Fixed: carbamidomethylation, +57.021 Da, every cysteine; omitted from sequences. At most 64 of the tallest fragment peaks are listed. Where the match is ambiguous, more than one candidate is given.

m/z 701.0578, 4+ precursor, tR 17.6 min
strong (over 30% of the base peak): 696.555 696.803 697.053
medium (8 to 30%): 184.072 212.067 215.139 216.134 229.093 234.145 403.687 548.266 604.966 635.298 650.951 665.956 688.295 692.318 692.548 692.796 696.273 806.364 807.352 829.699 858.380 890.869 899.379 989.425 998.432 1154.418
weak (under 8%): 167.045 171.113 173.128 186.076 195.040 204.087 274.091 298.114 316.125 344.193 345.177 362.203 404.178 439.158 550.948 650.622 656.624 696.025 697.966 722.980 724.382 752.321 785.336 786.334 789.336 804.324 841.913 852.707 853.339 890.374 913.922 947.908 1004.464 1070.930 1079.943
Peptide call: NNSLSKPDDSTEAHEGDPTNGSGEQSK - 90%
Chemical formula: C110H173N35O51 | Mass error: +0.0 ppm | Matched intensity: 64% | Backbone bonds with an ion: 10 of 26 | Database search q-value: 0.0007 | Measured neutral mass: 2800.202 Da
Matched peaks:
  212.07 b(2)-NH3
  216.13 y(2)-H2O
  229.09 b(2)
  234.15 y(2)
  298.11 b(3)-H2O
  316.13 b(3)
  344.19 y(3)-H2O
  345.18 y(3)-NH3
  362.20 y(3)
  403.69 y(8)++
  439.16 int. HEGD
  548.27 y(5)
  635.30 y(6)
  665.96 b(19)+++
  692.32 y(7)
  696.56 p-H2O++++
  696.80 p-NH3++++
  697.05 p-NH3++++ 13C
  722.98 b(21)+++
  789.34 y(8)-NH3
  806.36 y(8)
  858.38 y(25)+++
  890.87 b(17)-NH3++
  899.38 b(17)++
  947.91 b(18)++
  989.43 b(19)-H2O++
  998.43 b(19)++
  1004.46 y(10)
  1070.93 y(21)-NH3++

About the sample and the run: Enzyme: trypsin. Ions fragmented via HCD.